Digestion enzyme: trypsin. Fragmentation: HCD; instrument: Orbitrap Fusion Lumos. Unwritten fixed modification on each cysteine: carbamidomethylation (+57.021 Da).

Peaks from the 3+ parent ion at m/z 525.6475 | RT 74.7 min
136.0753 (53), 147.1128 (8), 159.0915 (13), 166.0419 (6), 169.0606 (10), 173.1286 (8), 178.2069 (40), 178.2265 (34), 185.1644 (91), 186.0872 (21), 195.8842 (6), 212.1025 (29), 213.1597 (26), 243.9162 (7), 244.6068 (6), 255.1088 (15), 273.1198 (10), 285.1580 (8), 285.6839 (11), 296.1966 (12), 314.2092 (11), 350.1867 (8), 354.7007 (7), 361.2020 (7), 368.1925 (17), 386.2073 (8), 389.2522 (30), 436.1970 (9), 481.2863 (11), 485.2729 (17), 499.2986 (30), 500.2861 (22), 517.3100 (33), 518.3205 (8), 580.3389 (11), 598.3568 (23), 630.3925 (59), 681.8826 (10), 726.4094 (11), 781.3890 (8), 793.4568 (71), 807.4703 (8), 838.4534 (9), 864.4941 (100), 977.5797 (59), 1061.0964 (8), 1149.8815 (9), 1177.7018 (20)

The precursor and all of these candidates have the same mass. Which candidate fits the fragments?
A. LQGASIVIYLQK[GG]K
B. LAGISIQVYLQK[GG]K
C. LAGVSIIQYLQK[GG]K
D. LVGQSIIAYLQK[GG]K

Option D. b and y ions matched: 5 for A, 5 for B, 5 for C and 11 for D.

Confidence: confident, 98%
Assigned peaks: 136.0753 -> immonium Y; 147.1128 -> y1; 185.1644 -> a2; 186.0872 -> internal GQ; 213.1597 -> b2; 255.1088 -> internal GQS-H2O; 273.1198 -> internal GQS; 285.1580 -> internal VGQ; 296.1966 -> internal SII-H2O; 314.2092 -> internal SII; 389.2522 -> y2; 485.2729 -> b5; 499.2986 -> y3-H2O; 500.2861 -> y3-NH3; 517.3100 -> y3; 598.3568 -> b6; 630.3925 -> y4; 793.4568 -> y5; 864.4941 -> y6; 977.5797 -> y7; 1177.7018 -> y9